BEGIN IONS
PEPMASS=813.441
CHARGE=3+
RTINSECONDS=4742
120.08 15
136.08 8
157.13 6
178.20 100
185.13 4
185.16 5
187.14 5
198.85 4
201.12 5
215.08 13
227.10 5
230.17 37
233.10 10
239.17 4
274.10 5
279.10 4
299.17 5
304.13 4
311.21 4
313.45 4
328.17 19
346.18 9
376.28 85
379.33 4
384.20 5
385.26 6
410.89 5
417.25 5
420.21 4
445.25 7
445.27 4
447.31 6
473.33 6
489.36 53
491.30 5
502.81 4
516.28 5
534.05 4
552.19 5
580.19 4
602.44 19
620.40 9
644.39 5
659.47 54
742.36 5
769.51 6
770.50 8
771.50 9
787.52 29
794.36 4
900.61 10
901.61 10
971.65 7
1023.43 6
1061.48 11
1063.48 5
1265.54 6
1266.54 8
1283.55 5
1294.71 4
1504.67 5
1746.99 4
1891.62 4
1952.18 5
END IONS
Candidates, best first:
#1 MTLVASEDYGDTLAAIQGLLK(tmt) (99%)
Molecular formula: C105[13C]4H181N24[15N]O35S; Share of listed intensity explained: 61%; Backbone bonds with an ion: 12 of 20; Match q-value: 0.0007; Observed mass: 2437.301 Da
Ion assignments: imm. Y (136.08); internal-LA-CO (157.13); internal-LA (185.13); b2-H2O (215.08); cleaved tag (230.17); b2 (233.10); internal-GDT (274.10); internal-DY (279.10); internal-IQG (299.17); b3-H2O (328.17); b3 (346.18); y1 (376.28); a4 (417.25); b4 (445.25); y2 (489.36); b5 (516.28); y3 (602.44); y10-NH3(2+) (620.40); y4 (659.47); y5-NH3 (770.50); y5 (787.52); y6 (900.61); y6 isotope (901.61); y7 (971.65); b12-H2O (1265.54); b12-H2O isotope (1266.54); b12 (1283.55)

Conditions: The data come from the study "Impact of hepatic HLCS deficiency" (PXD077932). Organism(s): Mus musculus. Sample conditions: run type: fraction series; material: liver; genotype: Hlcs floxed; time: 24 h fasted; tmt mix: eGFP-injected control and iCre-injected Hlcs liver knockout; fraction: 7. Enzymatic digestion was performed using trypsin. For these measurements the instrument was Orbitrap Fusion Lumos and fragmentation was done by HCD.